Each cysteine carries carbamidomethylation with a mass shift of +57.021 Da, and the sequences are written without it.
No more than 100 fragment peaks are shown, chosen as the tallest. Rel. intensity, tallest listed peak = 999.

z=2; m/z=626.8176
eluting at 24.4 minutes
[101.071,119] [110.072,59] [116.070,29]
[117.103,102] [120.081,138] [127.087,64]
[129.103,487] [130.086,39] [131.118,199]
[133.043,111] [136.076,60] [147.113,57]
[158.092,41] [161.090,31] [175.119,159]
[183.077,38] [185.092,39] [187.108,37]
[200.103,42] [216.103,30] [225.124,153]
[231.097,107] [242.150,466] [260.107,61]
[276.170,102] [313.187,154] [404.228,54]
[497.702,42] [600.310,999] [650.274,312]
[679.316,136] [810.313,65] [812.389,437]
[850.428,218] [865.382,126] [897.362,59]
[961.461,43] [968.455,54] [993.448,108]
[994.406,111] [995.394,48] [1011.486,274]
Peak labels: 175.119 -> y1, 600.310 -> y5, 812.389 -> y7, 1011.486 -> y9, 242.150 -> b2, 313.187 -> b3, 158.092 -> y1-NH3, 225.124 -> b2-NH3, 200.103 -> int. QA, 101.071 -> Imm-Q
Proposed sequence: IQAQPDPEQAR (confidence 0.98)
Mods: none | Calculated mass: 1251.6208 Da | Explained intensity: 47% | Cleavages seen: 5 of 10 | Organism: Dreissena polymorpha | Observed mass: 1251.621 Da

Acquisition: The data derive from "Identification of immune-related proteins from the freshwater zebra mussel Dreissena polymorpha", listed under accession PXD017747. The sample was taken from Dreissena polymorpha. Proteins were proteolysed with trypsin. Data were collected on Q Exactive HF.